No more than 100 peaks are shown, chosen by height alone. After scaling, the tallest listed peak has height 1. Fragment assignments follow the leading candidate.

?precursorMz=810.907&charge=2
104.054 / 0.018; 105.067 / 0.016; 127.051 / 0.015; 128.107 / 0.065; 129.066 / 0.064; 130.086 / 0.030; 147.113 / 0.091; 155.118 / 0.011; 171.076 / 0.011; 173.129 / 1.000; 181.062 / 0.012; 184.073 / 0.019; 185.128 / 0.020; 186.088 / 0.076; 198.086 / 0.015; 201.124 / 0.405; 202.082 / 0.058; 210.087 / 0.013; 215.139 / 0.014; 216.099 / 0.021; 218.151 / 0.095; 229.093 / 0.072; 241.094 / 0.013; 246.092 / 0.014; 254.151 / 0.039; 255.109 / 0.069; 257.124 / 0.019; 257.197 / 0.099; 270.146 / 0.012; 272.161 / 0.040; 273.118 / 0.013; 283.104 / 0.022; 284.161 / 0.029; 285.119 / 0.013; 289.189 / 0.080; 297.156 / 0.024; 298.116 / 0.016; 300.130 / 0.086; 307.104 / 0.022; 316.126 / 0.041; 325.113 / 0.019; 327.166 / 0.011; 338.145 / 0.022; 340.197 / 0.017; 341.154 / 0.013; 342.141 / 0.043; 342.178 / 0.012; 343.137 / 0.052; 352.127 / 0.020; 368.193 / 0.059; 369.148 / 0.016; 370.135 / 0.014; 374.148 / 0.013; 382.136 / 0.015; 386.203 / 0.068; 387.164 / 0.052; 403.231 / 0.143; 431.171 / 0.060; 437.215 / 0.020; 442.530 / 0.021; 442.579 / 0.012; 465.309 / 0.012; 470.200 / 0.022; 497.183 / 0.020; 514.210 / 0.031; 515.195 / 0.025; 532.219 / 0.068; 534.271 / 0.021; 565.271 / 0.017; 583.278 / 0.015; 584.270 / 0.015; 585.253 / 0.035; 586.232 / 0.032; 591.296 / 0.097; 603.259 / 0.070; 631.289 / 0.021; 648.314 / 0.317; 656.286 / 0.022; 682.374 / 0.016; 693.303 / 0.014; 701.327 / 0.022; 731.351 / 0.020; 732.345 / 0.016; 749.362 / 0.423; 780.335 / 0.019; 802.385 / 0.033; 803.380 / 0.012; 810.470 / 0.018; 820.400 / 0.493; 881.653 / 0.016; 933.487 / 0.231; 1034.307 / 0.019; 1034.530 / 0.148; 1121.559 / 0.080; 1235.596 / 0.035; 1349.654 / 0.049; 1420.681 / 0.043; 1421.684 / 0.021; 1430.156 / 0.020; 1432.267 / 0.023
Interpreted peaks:
147.113,y1 +K
218.151,y2 +A
289.189,y3 +A
403.231,y4 +N
534.271,y5 +M
591.296,y6 +G
648.314,y7 +G
749.362,y8 +T
820.400,y9 +A
933.487,y10 +L
1034.530,y11 +T
1121.559,y12 +S
1235.596,y13 +N
1349.654,y15 +GG
1420.681,y16 +A
201.124,b2 +SI
272.161,b3 +A
386.203,b5 +GG
130.086,y1-NH3
631.289,y7-NH3
731.351,y8-H2O
732.345,y8-NH3
254.151,b3-H2O
368.193,b5-H2O
173.129,a2
802.385,prec-NH3(2+)
129.066,internal-AG
184.073,internal-NS-H2O
185.128,internal-IA
186.088,internal-NA
198.086,internal-TGG-H2O
202.082,internal-NS
215.139,internal-TL
216.099,internal-TGG
229.093,internal-GGN
246.092,internal-MN
257.124,internal-NAA
300.130,internal-AGGN
316.126,internal-GGNS
374.148,internal-GMNA
104.054,M immonium
1421.684,y16 isotope
Likeliest peptide: SIAGGNSTLATGGMNAAK - 0.99
PTMs: none | Monoisotopic mass: 1619.7937 Da | Share of listed intensity explained: 76% | Order not fixed by the main ion series: S1-I2

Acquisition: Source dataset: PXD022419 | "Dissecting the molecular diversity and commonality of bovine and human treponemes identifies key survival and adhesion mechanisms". Recorded for this sample: material: cell pellet. Proteins were cut into peptides with trypsin. The data come from Q Exactive.